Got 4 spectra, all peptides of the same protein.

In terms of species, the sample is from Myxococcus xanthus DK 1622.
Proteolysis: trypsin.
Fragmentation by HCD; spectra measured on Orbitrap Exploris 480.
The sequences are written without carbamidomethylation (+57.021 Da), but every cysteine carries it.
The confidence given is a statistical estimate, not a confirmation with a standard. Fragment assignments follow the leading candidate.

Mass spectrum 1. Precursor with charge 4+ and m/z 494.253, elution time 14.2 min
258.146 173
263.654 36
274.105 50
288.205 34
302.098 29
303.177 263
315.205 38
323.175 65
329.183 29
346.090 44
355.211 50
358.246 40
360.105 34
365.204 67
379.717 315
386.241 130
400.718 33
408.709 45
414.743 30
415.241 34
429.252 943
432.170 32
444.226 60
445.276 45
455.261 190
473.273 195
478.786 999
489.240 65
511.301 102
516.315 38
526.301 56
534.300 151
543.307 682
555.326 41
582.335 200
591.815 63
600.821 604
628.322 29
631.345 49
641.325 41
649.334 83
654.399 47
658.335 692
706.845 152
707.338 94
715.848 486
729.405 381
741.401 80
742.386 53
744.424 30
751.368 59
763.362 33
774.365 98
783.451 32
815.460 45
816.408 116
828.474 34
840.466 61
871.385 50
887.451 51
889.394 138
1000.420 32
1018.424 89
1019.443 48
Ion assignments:
- 478.786: y8++
- 429.252: y7++
- 658.335: y11++
- 543.307: y9++
- 600.821: y10++
- 715.848: y12++
- 379.717: y6++
- 303.177: y2
- 473.273: b5
- 455.261: b5-H2O
- 706.845: y12-H2O++
- 534.300: y9-H2O++
- 889.394: b9
- 386.241: b4
- 774.365: b8
- 707.338: y12-NH3++
- 1018.424: b10
- 649.334: y11-H2O++
- 741.401: y6-NH3
- 489.240: y4
- 323.175: y5++
- 591.815: y10-H2O++
- 840.466: y7-NH3
- 751.368: y13++
- 526.301: b6-H2O
- 274.105: SAD internal
- 871.385: b9-H2O
- 445.276: a5
- 346.090: DDD internal
- 641.325: b7-H2O
- 358.246: a4
- 315.205: b3
- 263.654: b6-H2O++
- 360.105: DDE internal
- 1000.420: b10-H2O
- 302.098: ADD internal
- 628.322: y5-NH3
Proposed peptides:
  KVSASADDDEVVLRGEQR, 99%
Probable co-eluting peptide: TGVFAGVHAK, 2+, precursor 493.77. Ions: b3 258.146, y3 355.211, y5 511.301, y6 582.335, y7 729.405, y8 828.474

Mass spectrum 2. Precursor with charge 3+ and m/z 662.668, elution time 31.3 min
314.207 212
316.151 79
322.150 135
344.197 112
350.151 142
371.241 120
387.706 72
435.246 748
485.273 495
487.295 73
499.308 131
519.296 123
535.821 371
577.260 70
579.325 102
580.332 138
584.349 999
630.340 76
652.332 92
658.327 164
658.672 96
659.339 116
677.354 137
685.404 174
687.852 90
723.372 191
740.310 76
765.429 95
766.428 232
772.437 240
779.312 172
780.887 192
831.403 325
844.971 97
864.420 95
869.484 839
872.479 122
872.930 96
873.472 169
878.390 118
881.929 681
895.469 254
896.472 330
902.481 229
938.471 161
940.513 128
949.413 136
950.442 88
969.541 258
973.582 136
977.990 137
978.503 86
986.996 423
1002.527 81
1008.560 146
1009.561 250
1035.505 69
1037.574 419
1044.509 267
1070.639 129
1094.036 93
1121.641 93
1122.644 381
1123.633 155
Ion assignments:
- 869.484: y8
- 435.246: y8++
- 1037.574: y10
- 772.437: y7
- 685.404: y6
- 779.312: b6
- 350.151: b2
- 949.413: b8
- 322.150: a2
- 499.308: y4
- 940.513: y9
- 519.296: y10++
- 371.241: y3
- 878.390: b7
Proposed peptides:
  YWWDGAVAPAPSSVQPVR, 99%

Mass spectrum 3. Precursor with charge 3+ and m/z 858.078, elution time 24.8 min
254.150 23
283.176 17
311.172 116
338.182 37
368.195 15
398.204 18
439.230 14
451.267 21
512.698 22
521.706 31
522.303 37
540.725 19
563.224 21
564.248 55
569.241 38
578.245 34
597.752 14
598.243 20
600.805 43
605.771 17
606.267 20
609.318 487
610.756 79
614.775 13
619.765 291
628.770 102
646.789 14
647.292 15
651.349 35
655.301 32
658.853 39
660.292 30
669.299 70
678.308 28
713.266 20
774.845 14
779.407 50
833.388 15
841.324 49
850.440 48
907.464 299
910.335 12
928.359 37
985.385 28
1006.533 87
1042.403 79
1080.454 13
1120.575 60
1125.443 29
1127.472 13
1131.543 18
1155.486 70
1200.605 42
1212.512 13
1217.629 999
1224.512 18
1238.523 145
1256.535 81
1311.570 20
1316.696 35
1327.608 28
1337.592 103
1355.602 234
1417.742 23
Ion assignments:
- 1217.629: y11
- 609.318: y11++
- 907.464: y8
- 619.765: b14-H2O++
- 1355.602: b15
- 1238.523: b14-H2O
- 311.172: VPN internal
- 1337.592: b15-H2O
- 628.770: b14++
- 1006.533: y9
- 1256.535: b14
- 1042.403: b12
- 1155.486: b13
- 669.299: b15-H2O++
- 1120.575: y10
- 779.407: y6
- 841.324: b9
- 850.440: y7
- 600.805: y11-NH3++
- 1200.605: y11-NH3
- 658.853: y12++
- 569.241: b13-H2O++
- 338.182: y2
- 928.359: b10
- 522.303: y4
- 1316.696: y12
- 651.349: y5
- 578.245: b13++
- 521.706: b12++
- 678.308: b15++
- 985.385: b11
- 1327.608: a15
- 1417.742: y13
- 512.698: b12-H2O++
- 451.267: y3
- 598.243: b6
- 713.266: b7
- 833.388: b18++
- 368.195: PNVG internal
- 774.845: b17-H2O++
- 439.230: PNVGA internal
Proposed peptides:
  GTGMNHDGASGGLTVPNVGAQEALYR, 99%

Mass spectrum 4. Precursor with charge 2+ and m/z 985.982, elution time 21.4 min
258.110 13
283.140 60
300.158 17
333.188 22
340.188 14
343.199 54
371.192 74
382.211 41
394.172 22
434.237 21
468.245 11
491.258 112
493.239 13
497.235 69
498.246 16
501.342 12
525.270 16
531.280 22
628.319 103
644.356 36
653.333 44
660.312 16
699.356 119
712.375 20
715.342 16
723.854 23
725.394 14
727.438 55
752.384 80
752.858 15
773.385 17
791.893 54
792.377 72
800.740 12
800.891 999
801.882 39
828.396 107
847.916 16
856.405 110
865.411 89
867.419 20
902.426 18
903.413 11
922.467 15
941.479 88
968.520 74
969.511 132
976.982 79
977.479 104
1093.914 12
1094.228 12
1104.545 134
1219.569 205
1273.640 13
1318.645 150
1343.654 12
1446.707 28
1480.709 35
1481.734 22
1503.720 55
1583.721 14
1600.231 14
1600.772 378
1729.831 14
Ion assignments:
- 800.891: y15++
- 1600.772: y15
- 1219.569: y11
- 1318.645: y12
- 1104.545: y10
- 699.356: y7
- 491.258: y5
- 856.405: y16-H2O++
- 828.396: y8
- 977.479: prec-NH3++
- 628.319: y6
- 865.411: y16++
- 941.479: y9
- 976.982: prec-H2O++
- 371.192: b4
- 792.377: y15-NH3++
- 497.235: PGQVD internal
- 283.140: PGQ internal
- 1503.720: y14
- 791.893: y15-H2O++
- 343.199: a4
- 653.333: b7
- 382.211: PGQV internal
- 1480.709: b14
- 1446.707: y13
- 723.854: y13++
- 333.188: y3
- 434.237: y4
- 867.419: b9
- 300.158: GIE internal
- 525.270: b6
- 715.342: y13-NH3++
- 1729.831: y16
- 340.188: IEP internal
- 1343.654: b13
- 468.245: b5
Proposed peptides:
  AGIEPGQVDYLEAHGTGTR, 99%

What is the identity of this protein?
Polyketide synthase type I (MXAN_4300, Q1D4E8).

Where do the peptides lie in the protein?
GTGMNHDGASGGLTVPNVGAQEALYR (300-325), AGIEPGQVDYLEAHGTGTR (331-349), YWWDGAVAPAPSSVQPVR (810-827), KVSASADDDEVVLRGEQR (1010-1027).

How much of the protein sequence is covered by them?
covered=81; length=1422 residues; coverage=6%